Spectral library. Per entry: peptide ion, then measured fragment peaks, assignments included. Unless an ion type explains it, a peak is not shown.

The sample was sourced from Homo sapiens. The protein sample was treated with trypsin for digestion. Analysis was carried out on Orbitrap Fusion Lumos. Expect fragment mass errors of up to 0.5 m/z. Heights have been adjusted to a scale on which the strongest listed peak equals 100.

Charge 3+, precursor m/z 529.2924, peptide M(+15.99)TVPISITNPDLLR
175.0 / 36.4 "y1"
248.9 / 29.3 "b2"
307.2 / 29.4 "y5++"
348.0 / 39.0 "b3"
401.2 / 37.7 "y3"
415.0 / 22.0 "y7++"
498.2 / 20.0 "y4-H2O"
516.2 / 37.1 "y4"
613.2 / 100.0 "y5"
614.2 / 33.6 "y5 isotope"
727.3 / 24.9 "y6"
Certainty: 99%

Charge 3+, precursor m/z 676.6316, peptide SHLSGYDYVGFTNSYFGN
133.0 / 43.3 "y1"
136.0 / 100.0 "immonium Y"
172.9 / 42.2 "y2-NH3"
190.0 / 33.5 "y2"
225.1 / 48.2 "b2"
320.0 / 10.6 "b3-H2O or y3-NH3"
337.1 / 16.1 "y3"
338.2 / 30.6 "b3"
425.0 / 11.6 "b4"
482.1 / 11.0 "b5"
617.2 / 10.9 "a6"
645.1 / 14.4 "b6"
760.2 / 65.5 "b7"
761.2 / 27.1 "b7 isotope"
895.4 / 16.3 "a8"
923.1 / 49.0 "b8"
924.1 / 20.3 "b8 isotope"
1022.2 / 14.7 "b9"
1079.2 / 17.7 "b10"
1080.3 / 9.4 "b10 isotope"
1226.4 / 8.7 "b11"
Certainty: 99%